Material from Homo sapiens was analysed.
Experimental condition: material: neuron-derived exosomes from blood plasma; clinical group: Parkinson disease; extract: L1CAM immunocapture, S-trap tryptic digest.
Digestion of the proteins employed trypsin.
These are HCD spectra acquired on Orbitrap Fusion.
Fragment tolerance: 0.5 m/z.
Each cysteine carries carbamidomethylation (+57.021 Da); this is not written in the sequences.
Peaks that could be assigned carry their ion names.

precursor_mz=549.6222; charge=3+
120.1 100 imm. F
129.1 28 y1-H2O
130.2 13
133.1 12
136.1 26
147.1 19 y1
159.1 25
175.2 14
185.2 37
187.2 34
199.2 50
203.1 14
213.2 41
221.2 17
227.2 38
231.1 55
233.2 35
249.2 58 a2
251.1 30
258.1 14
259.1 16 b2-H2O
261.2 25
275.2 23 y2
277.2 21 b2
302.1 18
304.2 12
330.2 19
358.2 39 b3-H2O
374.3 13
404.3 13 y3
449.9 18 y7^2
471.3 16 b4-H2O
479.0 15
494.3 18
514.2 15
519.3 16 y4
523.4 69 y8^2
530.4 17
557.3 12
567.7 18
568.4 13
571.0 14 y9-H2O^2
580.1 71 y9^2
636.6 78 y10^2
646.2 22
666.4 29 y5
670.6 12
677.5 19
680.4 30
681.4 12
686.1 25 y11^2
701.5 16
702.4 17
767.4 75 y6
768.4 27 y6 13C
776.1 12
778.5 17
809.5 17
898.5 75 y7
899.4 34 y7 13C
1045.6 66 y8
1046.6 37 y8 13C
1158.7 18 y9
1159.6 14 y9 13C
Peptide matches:
  EFVLLFMTFDEKK	almost certain
Mods: none | Precursor mass error: +1.3 ppm | Explained intensity: 55% | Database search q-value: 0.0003 | Protein's organism: Homo sapiens | Neutral mass: 1645.845 Da